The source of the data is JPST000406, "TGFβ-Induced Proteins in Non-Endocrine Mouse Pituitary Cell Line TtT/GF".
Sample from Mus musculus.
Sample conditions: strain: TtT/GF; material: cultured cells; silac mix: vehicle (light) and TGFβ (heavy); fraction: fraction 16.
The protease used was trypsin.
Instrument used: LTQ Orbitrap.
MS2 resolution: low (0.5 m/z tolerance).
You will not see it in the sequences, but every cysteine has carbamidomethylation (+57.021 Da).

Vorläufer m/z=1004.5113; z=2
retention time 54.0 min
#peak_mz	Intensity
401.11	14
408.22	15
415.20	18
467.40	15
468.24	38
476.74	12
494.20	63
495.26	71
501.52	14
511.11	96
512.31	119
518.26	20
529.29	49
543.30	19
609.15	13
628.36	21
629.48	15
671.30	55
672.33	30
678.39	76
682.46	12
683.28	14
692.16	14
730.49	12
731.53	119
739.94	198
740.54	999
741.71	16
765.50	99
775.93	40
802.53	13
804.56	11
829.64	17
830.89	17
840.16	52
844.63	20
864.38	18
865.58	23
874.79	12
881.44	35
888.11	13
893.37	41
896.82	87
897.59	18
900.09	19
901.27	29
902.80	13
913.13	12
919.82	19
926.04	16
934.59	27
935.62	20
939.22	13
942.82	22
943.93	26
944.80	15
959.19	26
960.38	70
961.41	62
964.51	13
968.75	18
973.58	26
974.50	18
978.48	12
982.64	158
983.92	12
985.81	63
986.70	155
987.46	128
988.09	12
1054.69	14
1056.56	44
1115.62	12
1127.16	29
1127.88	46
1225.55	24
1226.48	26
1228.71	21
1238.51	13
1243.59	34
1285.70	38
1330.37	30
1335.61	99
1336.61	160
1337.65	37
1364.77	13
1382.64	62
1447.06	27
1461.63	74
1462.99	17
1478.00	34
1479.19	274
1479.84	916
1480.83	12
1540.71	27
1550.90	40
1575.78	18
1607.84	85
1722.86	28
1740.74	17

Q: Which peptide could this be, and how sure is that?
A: NTNAGAPPGTAYQSPLSLSR(+6), near certain, 99%

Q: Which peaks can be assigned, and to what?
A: y14^2 at 740.54 | y14 at 1479.84 | b6-NH3 at 512.31 | y14-H2O^2 at 731.53 | y7 at 765.50 | b6-H2O at 511.11 | y18^2 at 896.82 | y16 at 1607.84 | y6 at 678.39 | y13 at 1382.64 | y17^2 at 840.16 | b6 at 529.29 | y9 at 1056.56 | y8 at 893.37 | y15^2 at 775.93 | y15 at 1550.90 | y12 at 1285.70 | y4 at 468.24 | b10 at 881.44 | b13 at 1243.59 | b18-H2O at 1722.86 | b16 at 1540.71 | b13-NH3 at 1226.48 | b13-H2O at 1225.55 | y11 at 1228.71 | y14 M+1 at 1480.83

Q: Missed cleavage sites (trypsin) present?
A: No site was missed.

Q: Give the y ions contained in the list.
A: y4, y6, y7, y8, y9, y11, y12, y13, y14, y15, y16, y17 and y18.